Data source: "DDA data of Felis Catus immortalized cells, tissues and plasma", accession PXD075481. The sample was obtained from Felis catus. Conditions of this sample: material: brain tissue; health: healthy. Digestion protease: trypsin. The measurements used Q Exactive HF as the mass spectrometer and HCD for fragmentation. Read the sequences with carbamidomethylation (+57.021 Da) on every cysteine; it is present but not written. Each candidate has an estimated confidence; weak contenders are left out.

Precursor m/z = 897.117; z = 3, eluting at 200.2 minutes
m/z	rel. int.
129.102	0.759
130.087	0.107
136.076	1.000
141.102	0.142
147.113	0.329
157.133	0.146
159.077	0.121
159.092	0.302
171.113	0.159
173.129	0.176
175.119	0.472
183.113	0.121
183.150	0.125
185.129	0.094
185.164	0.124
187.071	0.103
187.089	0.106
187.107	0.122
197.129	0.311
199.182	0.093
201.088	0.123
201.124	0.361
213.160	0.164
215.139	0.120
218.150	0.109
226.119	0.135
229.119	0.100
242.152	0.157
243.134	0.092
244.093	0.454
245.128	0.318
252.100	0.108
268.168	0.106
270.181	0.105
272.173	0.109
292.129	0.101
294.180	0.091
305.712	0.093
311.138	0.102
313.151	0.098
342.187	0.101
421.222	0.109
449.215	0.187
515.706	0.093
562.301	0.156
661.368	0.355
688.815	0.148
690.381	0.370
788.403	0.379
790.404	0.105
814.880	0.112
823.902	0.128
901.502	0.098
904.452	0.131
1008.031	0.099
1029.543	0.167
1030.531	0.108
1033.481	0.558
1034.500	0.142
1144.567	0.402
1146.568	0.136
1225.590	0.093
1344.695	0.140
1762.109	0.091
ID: (pyro)-QSLHLVENEIQASIDQIFSHLER (very high)
Elemental formula: C118H185N33O39
Bonds covered: 13 of 22
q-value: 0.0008
Protein match: Golgi SNAP receptor complex member 2 (GOSR2, A0ABI7XWC0)
Residues: 28-50
Species: Felis catus
Neutral mass: 2688.329 Da
Explained peaks:
y1	175.119
a4	421.222
b4	449.215
b5	562.301
b6	661.368
y6	788.403
b7	790.404
y7	901.502
b8	904.452
y8	1029.543
b9	1033.481
y9	1144.567
b10	1146.568
y11	1344.695